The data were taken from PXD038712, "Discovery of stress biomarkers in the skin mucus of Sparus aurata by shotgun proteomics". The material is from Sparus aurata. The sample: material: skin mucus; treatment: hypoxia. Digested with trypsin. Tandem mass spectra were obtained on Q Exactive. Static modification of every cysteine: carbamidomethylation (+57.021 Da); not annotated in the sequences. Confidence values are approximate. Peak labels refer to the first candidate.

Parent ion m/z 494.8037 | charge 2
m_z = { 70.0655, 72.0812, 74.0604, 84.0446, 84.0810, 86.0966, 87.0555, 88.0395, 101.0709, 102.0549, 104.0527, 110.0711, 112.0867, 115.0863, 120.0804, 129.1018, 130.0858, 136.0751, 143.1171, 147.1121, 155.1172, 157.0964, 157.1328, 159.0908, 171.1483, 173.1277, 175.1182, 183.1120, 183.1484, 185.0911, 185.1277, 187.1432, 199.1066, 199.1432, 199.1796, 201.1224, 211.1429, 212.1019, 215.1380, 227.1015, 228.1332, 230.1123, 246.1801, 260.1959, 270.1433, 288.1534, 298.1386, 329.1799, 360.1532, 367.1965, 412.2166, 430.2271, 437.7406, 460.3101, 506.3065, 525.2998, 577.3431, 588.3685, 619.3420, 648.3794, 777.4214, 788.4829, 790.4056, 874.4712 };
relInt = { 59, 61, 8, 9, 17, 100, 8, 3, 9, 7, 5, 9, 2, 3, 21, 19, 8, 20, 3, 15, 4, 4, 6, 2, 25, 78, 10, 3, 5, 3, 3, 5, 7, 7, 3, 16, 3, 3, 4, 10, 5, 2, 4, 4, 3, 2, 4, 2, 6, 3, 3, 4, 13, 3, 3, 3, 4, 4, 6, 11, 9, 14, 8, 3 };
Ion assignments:
- imm L/I, 86.0966
- a2, 173.1277
- imm V, 72.0812
- y1-H2O, 129.1018
- imm K-NH3, 84.0810
- b2, 201.1224
- y1, 147.1121
- y7, 788.4829
- imm Q, 101.0709
- imm Q-NH3, 84.0446
- imm T, 74.0604
- y1-NH3, 130.0858
- int TL-CO, 187.1432
- y2, 246.1801
- int TL, 215.1380
- y5, 588.3685
- int SIQT, 430.2271
- y4, 460.3101
- b3-H2O, 270.1433
- int QT-H2O, 212.1019
- b2-H2O, 183.1120
- b3, 288.1534
- int SIQ, 329.1799
- int QT, 230.1123
First choice: SLSIQTLVK
Posterior probability: 99%
Calculated mass: 987.5964 Da
Explained intensity: 56%
Bonds covered: 6 of 8
Source protein: Ecm29 proteasome adaptor and scaffold (ECPAS, A0A671YEI5)
Position in protein: 1259-1267
Protein's organism: Sparus aurata